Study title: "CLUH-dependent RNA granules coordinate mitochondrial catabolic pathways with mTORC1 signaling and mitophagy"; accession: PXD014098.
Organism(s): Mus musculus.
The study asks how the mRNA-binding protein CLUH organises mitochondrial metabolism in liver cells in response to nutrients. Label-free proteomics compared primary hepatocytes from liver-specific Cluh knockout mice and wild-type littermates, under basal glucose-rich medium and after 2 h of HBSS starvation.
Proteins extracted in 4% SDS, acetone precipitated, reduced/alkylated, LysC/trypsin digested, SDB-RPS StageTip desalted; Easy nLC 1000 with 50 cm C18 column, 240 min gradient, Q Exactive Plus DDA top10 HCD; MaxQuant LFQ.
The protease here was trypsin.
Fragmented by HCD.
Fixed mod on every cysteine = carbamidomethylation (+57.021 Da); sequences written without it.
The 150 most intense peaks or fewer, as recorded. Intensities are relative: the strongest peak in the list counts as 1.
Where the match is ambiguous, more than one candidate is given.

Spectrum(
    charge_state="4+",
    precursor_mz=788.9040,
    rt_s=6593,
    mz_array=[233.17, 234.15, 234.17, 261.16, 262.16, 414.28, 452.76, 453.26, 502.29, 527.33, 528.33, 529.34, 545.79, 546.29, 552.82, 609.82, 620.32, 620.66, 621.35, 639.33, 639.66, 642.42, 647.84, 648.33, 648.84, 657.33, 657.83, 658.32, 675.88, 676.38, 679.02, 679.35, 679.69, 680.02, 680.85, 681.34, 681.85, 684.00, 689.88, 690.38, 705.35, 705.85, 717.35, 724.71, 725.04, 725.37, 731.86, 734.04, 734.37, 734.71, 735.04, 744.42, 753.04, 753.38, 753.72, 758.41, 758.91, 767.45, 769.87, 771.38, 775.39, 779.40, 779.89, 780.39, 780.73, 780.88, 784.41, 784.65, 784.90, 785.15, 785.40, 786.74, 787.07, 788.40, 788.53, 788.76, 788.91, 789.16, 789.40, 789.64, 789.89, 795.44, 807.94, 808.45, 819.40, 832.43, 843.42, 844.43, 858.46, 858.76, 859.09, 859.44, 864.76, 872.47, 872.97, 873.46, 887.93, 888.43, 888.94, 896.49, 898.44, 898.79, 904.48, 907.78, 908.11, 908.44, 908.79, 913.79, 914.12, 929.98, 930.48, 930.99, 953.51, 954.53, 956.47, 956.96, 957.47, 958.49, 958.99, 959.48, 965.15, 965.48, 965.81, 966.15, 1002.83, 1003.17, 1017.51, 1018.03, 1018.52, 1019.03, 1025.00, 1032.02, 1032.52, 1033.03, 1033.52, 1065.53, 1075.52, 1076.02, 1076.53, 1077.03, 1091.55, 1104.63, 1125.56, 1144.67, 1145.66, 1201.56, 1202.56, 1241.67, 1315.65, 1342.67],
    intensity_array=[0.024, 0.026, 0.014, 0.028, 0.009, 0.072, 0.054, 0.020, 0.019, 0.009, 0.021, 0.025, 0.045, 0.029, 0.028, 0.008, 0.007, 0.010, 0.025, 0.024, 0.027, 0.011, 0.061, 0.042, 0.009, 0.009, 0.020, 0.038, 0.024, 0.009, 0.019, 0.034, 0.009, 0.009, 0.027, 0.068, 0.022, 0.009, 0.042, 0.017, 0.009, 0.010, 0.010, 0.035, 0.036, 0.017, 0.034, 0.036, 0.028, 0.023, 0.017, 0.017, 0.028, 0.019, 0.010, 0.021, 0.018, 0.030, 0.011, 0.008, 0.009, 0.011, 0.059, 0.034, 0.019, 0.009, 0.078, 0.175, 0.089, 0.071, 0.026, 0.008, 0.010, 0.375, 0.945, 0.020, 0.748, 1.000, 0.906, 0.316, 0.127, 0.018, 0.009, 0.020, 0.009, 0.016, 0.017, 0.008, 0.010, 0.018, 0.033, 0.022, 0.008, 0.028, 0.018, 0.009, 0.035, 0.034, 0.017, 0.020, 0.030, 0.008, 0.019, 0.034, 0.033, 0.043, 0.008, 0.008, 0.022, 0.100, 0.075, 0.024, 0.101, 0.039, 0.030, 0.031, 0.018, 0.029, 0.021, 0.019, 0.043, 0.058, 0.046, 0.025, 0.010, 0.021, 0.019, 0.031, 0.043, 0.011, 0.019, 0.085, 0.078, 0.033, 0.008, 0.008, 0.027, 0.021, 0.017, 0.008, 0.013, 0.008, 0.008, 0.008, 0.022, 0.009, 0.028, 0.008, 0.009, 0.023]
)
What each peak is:
mz,ion
414.28,y4
795.44,y7 +FSF
896.49,y8 +T
953.51,y9 +G
545.79,y10^2 +H
647.84,y12^2 +GF
705.35,y13^2 +D
769.87,y14^2 +E
819.40,y15^2 +V
887.93,y16^2 +H
956.47,y17^2 +H
1025.00,y18^2 +H
1075.52,y19^2 +T
717.35,y19^3
767.45,b7
452.76,b8^2 +H
502.29,b9^2 +V
1104.63,b10 +T
552.82,b10^2
1241.67,b11 +H
621.35,b11^2
689.88,b12^2 +H
758.41,b13^2 +H
807.94,b14^2 +V
872.47,b15^2 +E
929.98,b16^2 +D
620.32,b16^3
958.49,b17^2 +G
639.33,b17^3
1032.02,b18^2 +F
734.04,b19^3 +H
753.04,b20^3 +G
786.74,b21^3 +T
864.76,b23^3 +FS
913.79,b24^3 +F
965.15,b26^3 +PG
1002.83,b27^3 +L
1091.55,b19-H2O^2
784.41,prec-H2O^4
784.65,prec-NH3^4
788.91,prec^4
453.26,b8^2 isotope
546.29,y10^2 isotope
639.66,b17^3 isotope
648.33,y12^2 isotope
648.84,y12^2 2nd isotope
705.85,y13^2 isotope
734.37,b19^3 isotope
734.71,b19^3 2nd isotope
735.04,b19^3 3rd isotope
753.38,b20^3 isotope
753.72,b20^3 2nd isotope
758.91,b13^2 isotope
784.90,prec-NH3^4 isotope
785.15,prec-NH3^4 2nd isotope
785.40,prec-NH3^4 3rd isotope
787.07,b21^3 isotope
789.16,prec^4 isotope
789.40,prec^4 2nd isotope
872.97,b15^2 isotope
914.12,b24^3 isotope
930.48,b16^2 isotope
958.99,b17^2 isotope
965.48,b26^3 isotope
965.81,b26^3 2nd isotope
1003.17,b27^3 isotope
1032.52,b18^2 isotope
1033.03,b18^2 2nd isotope
1076.02,y19^2 isotope
Putative IDs:
- RLQNVGVHVTHHHVEDGFHGTFSFPGLK (0.99)
Molecular formula: C143H210N44O38
Calculated monoisotopic mass: 3151.5853 Da
Precursor mass error: +0.5 ppm
Matched intensity: 59%